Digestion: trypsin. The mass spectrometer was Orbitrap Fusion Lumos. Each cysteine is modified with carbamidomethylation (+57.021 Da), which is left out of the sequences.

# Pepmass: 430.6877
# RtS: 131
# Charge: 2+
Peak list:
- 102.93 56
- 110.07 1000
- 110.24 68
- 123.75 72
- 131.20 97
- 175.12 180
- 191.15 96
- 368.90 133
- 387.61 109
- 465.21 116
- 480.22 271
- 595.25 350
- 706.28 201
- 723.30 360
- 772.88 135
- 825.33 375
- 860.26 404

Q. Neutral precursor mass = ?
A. Subtract 1.00728 from the m/z and multiply the result by 2: 859.361 Da.

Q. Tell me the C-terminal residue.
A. Arginine, written R.

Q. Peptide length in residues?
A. 7 residues.

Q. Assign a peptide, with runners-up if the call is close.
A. {"HQDSSMR": "confident"}

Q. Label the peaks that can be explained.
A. 110.07 (Imm-H); 175.12 (y_1); 480.22 (y_4); 595.25 (y_5); 706.28 (y_6-NH3); 723.30 (y_6)